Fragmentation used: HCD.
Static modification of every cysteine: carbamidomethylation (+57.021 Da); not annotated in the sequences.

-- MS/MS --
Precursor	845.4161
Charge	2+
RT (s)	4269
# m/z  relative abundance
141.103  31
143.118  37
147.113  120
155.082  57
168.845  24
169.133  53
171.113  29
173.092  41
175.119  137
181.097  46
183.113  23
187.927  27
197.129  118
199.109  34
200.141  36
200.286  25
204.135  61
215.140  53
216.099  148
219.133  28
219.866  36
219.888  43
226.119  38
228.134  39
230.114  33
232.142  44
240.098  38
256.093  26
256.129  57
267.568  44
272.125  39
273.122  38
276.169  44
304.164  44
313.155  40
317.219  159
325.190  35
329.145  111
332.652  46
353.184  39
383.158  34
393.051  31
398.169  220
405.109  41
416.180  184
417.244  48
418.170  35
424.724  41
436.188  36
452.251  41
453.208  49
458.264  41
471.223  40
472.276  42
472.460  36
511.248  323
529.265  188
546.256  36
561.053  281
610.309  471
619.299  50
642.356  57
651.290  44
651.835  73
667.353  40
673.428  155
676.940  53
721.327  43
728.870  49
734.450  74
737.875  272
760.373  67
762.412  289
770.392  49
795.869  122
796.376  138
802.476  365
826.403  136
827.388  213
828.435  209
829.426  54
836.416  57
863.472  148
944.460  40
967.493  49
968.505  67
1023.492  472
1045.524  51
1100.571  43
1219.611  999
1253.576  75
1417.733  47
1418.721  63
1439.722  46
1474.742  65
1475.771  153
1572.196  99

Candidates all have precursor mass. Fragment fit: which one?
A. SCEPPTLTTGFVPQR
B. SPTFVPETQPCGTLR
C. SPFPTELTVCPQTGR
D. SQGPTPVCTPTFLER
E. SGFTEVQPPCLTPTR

D = SQGPTPVCTPTFLER.

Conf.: firm, 99%
Labelled peaks:
- y10, 1219.61
- y8, 1023.49
- y10 2+, 610.31
- y6, 762.41
- y13 2+, 737.88
- b8, 827.39
- y7, 863.47
- b2, 216.10
- y1, 175.12
- y11-H2O 2+, 651.84
- y13, 1474.74
- precursor-H2O 2+, 836.42
- int. GPT, 256.13
- y13-H2O 2+, 728.87
- b5-H2O, 453.21
- y3, 417.24
- y12, 1417.73
- y2, 304.16
- b7, 667.35
- b5, 471.22
- int. GPTP, 353.18
- b3, 273.12
- b3-NH3, 256.09